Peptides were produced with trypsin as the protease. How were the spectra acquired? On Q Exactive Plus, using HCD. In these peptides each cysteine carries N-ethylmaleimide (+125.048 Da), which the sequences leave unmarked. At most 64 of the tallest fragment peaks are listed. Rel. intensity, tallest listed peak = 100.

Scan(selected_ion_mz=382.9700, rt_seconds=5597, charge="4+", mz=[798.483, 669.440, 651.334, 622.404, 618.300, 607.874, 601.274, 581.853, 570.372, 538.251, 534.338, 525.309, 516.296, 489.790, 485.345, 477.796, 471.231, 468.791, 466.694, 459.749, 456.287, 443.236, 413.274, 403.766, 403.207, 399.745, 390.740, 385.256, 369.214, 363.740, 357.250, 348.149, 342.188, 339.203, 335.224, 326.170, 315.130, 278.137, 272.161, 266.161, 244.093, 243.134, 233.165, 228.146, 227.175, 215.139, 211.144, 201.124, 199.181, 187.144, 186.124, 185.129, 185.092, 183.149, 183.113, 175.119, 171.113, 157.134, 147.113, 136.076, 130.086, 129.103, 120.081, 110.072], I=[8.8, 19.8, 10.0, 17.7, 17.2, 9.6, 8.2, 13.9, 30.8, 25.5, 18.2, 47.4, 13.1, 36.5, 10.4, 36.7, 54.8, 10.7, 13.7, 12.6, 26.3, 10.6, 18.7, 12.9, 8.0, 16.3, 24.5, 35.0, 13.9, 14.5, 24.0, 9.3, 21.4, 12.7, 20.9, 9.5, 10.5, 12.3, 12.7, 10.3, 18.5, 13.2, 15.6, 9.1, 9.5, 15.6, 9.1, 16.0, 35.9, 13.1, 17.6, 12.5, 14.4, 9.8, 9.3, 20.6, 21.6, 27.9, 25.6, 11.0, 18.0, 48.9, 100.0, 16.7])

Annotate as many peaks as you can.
[(175.119, "y(1) +R"), (385.256, "y(3) +PL"), (570.372, "y(5) +GK"), (669.440, "y(6) +V"), (335.224, "y(6)²⁺"), (798.483, "y(7) +E"), (399.745, "y(7)²⁺"), (456.287, "y(8)²⁺ +I"), (228.146, "b(2) +RA"), (342.188, "b(3) +N"), (471.231, "b(4) +E"), (618.300, "b(5) +F"), (390.740, "y(7)-H2O²⁺"), (601.274, "b(5)-NH3"), (443.236, "a(4)"), (315.130, "int ANE"), (120.081, "imm F")]

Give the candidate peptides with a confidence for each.
RANEFIEVGKPLR - 99%

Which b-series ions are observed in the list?
b2, b3, b4 and b5.